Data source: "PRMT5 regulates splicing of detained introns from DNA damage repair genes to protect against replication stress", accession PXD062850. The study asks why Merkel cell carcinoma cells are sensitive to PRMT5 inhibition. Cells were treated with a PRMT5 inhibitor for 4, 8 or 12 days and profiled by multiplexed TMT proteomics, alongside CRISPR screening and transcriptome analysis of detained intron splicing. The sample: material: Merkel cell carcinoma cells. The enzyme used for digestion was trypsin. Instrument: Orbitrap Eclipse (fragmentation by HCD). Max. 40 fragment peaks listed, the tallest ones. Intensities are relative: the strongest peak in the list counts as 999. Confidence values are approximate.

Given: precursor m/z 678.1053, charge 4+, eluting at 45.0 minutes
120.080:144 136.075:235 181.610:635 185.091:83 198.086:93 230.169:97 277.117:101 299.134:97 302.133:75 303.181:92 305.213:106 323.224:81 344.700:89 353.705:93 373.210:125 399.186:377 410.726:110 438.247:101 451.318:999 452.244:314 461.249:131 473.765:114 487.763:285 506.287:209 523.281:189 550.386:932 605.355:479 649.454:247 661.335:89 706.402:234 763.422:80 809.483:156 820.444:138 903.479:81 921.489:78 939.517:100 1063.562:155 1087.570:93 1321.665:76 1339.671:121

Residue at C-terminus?
K, lysine.

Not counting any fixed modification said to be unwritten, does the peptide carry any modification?
Yes, specifically a TMTpro tag on the N-terminus, carbamidomethylation on C17 and a TMTpro tag on K20.

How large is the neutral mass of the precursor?
That works out to 2708.392 Da: (m/z − 1.00728) × 4.

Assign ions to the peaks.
{"y1": 451.32, "y2": 550.39, "y3": 649.45, "y4": 809.48, "y6": 1087.57, "b2": 506.29, "b3": 605.36, "b4": 706.40, "b5": 763.42, "b6": 820.44, "b7": 921.49, "b9": 1063.56, "b11": 1339.67, "b7-H2O": 903.48, "b11-H2O": 1321.67, "PS internal": 185.09, "FE internal": 277.12, "SVD internal": 302.13, "PSVD internal": 399.19, "Imm-F": 120.08, "Imm-Y": 136.08, "cleaved tag": 305.21}

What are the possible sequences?
- (tmtpro)-NSVTGGTAAFEPSVDYC(cam)VVK(tmtpro): confident